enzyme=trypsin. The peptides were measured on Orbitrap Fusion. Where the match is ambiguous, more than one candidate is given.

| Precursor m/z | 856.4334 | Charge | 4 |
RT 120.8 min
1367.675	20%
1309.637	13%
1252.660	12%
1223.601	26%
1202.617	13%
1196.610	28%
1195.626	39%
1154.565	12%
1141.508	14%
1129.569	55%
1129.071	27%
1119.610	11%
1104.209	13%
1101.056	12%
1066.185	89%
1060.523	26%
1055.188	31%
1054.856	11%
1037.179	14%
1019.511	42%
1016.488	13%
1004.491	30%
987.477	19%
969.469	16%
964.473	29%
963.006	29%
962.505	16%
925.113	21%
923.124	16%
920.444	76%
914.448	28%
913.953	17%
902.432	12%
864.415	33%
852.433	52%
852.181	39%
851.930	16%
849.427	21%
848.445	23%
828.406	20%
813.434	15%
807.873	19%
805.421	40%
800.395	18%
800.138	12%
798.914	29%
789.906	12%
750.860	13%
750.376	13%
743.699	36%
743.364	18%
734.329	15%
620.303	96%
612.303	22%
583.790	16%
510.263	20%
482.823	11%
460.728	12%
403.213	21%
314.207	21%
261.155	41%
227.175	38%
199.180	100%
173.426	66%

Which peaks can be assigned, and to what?
m/z 199.180: a2
m/z 620.303: y6
m/z 1066.185: y30^3
m/z 920.444: y9
m/z 1129.569: b21^2 isotope
m/z 852.433: precursor-NH3^4 isotope
m/z 1019.511: y10
m/z 261.155: y3
m/z 805.421: y8
m/z 1195.626: b11
m/z 852.181: precursor-NH3^4
m/z 227.175: b2
m/z 743.699: y21^3 isotope
m/z 864.415: y16^2
m/z 1055.188: b29^3 isotope
m/z 798.914: b15^2
m/z 963.006: b18^2 isotope
m/z 964.473: y18^2
m/z 914.448: y17^2 isotope
m/z 1129.071: b21^2
m/z 1223.601: y12
m/z 848.445: b16^2
m/z 612.303: y12^2
m/z 403.213: y8^2
m/z 314.207: b3
m/z 1367.675: b13
m/z 510.263: y10^2
m/z 807.873: y15^2
m/z 743.364: y21^3
m/z 913.953: y17^2
m/z 962.505: b18^2
m/z 851.930: precursor-H2O^4
m/z 583.790: y11^2
m/z 813.434: b7
m/z 1037.179: y29^3
m/z 1309.637: b24^2
m/z 1202.617: b22^2
m/z 789.906: b15-H2O^2
m/z 460.728: y9^2
m/z 902.432: y9-H2O
m/z 1252.660: b12
m/z 1054.856: b29^3

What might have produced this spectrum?
  LLSVEDRPVADGDKTVIDFEGFVDGKPFDGGK, firm, 99%

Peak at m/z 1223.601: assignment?
Ion y12 is the peak at m/z 1223.601: the last 12 residues (GFVDGKPFDGGK), charge 1+.

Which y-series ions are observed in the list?
y3, y6, y8, y9, y10, y11, y12, y15, y16, y17, y18, y21, y29 and y30.

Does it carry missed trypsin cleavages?
Yes: after K14 (1 in all).

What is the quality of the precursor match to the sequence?
Referenced to the computed m/z of 856.4333, the error is +0.1 ppm.